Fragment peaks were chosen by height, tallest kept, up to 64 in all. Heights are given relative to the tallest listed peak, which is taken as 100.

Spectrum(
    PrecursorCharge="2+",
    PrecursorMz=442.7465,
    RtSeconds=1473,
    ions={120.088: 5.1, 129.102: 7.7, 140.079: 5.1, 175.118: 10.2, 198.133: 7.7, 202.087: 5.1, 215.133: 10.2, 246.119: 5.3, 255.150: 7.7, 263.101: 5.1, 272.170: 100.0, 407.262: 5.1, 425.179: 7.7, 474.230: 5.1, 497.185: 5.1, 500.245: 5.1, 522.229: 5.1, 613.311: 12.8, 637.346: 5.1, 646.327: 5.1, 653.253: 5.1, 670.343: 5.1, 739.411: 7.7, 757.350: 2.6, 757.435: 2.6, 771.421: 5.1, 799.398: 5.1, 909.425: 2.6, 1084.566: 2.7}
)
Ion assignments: 175.118 -> y1 +R | 272.170 -> y2 +P | 613.311 -> b5 | 255.150 -> y2-NH3
Best match: DRNARPR
Conf.: 60%
Precursor neutral mass: 883.478 Da

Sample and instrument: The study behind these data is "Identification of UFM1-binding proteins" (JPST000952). Species sampled: Homo sapiens. The sample: strain: HEK293T; material: cells; treatment: FLAG-His-UFM1 delta C2 (conjugatable); extract: pull-down of UFM1-binding proteins under denaturing conditions, SDS-PAGE gel bands. Digest: trypsin. Mass spectrometer used: TripleTOF 5600.